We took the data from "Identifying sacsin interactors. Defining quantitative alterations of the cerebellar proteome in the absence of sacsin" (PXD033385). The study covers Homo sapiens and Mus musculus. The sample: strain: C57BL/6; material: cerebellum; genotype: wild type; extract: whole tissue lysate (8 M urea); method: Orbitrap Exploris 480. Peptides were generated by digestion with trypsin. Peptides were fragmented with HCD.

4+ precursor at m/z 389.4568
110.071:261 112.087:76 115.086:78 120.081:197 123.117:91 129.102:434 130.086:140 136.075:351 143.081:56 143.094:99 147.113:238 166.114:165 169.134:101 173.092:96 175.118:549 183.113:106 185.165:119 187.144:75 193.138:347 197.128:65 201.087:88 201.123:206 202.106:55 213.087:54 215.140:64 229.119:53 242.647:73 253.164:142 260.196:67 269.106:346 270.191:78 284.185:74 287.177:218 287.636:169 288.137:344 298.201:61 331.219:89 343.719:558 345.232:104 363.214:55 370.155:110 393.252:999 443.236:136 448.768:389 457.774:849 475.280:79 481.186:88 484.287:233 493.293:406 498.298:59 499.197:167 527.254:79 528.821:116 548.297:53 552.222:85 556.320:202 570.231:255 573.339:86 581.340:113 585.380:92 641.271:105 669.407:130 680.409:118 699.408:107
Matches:
- MHTEAAEVLLERR: 0.99
Calculated monoisotopic mass: 1553.7984 Da; Bond coverage: 10 of 12; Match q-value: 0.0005; From protein: 3-hydroxyisobutyryl-CoA hydrolase, mitochondrial (Hibch, Q8QZS1); Stretches of unproven order: M1-H2, L10-E11
Peak assignments: y1 at 175.118, y2 at 331.219, y2++ at 166.114, y4 at 573.339, y4++ at 287.177, y5++ at 343.719, y6++ at 393.252, y7++ at 457.774, y8++ at 493.293, b2 at 269.106, b3 at 370.155, b4 at 499.197, b5 at 570.231, b6 at 641.271, y3-NH3 at 443.236, y4-NH3 at 556.320, y5-NH3 at 669.407, y7-H2O++ at 448.768, y8-H2O++ at 484.287, b4-H2O at 481.186, b5-H2O at 552.222, int AA-CO at 115.086, int AA at 143.081, int EA-CO at 173.092, int EA at 201.087, int EV-CO at 201.123, int EV at 229.119, immonium H at 110.071, immonium R-NH3 at 112.087